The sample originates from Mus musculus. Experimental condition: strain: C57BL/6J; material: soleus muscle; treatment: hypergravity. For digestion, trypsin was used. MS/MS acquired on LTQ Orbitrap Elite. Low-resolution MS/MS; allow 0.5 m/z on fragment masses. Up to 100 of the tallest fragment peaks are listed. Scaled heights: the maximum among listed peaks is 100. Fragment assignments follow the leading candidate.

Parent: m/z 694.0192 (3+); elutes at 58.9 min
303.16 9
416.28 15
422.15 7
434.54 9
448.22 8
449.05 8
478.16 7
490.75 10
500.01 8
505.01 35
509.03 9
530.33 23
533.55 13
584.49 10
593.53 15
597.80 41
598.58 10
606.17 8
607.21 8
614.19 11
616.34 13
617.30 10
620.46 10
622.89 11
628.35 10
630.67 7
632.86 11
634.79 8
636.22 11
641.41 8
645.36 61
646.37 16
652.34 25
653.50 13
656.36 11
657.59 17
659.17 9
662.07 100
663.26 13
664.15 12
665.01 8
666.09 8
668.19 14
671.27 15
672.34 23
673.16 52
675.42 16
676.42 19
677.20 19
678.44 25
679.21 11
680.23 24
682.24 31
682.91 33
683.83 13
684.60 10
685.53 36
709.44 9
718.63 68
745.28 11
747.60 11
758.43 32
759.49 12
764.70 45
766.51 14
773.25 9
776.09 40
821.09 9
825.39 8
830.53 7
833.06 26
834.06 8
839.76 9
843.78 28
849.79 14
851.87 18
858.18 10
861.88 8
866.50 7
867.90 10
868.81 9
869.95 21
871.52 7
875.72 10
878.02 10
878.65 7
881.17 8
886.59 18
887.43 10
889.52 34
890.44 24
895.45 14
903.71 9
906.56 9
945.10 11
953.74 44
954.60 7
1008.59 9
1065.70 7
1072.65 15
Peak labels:
303.16 y2
416.28 y3
530.33 y4
645.36 y5
758.43 y6
886.59 y7
1072.65 y9
766.51 b7
895.45 b8
1008.59 b9
505.01 b9(2+)
1065.70 b10
533.55 b10(2+)
597.80 b11(2+)
662.07 b12(2+)
718.63 b13(2+)
776.09 b14(2+)
833.06 b15(2+)
889.52 b16(2+)
953.74 b17(2+)
593.53 y10(2+) or b16(3+)
646.37 y5+i
759.49 y6+i
887.43 y7+i
Suggested sequence: [Carbamidomethyl]-KHADSVAELGEQIDNLQR
P(correct): 0.25
Runners-up: KH[Carbamidomethyl]ADSVAELGEQIDNLQR, 0.15; K[Carbamidomethyl]HADSVAELGEQIDNLQR, 0.15; KHAD[Carbamidomethyl]SVAELGEQIDNLQR, 0.10
The fragments leave the site open.
Neutral mass: 2079.036 Da